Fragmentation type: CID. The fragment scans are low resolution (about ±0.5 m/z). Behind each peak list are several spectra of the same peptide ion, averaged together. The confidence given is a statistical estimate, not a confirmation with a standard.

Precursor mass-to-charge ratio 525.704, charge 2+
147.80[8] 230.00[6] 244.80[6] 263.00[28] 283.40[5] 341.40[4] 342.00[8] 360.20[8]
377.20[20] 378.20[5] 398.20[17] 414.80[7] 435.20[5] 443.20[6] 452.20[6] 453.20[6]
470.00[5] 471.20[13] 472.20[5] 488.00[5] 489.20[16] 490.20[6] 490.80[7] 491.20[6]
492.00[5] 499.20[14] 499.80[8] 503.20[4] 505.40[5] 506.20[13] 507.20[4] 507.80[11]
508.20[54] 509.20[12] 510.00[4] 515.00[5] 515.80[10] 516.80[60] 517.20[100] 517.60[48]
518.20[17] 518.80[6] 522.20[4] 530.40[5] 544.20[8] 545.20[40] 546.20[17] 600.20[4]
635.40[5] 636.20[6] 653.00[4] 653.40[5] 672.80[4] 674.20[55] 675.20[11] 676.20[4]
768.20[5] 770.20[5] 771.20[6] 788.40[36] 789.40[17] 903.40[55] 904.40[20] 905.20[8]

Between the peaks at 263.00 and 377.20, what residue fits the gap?
The spacing comes out at 114.20. That corresponds to asparagine (N), residue mass 114.04.

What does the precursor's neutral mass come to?
1049.393 Da = 2 × (m/z − 1.00728).

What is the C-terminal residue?
That is glutamate (E).

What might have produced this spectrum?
{"NPADFENDE": 0.99}

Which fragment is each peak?
* 263.00 = y2
* 360.20 = y3-NH3
* 377.20 = y3
* 378.20 = y3+i
* 398.20 = b4
* 489.20 = y4-NH3
* 490.20 = y4-NH3+i
* 506.20 = y4
* 507.20 = y4+i
* 516.80 = precursor-H2O²⁺
* 545.20 = b5
* 546.20 = b5+i
* 636.20 = y5-NH3
* 653.40 = y5
* 674.20 = b6
* 675.20 = b6+i
* 768.20 = y6
* 788.40 = b7
* 789.40 = b7+i
* 903.40 = b8
* 904.40 = b8+i

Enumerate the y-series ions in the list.
y2, y3, y4, y5 and y6.

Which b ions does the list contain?
b4, b5, b6, b7 and b8.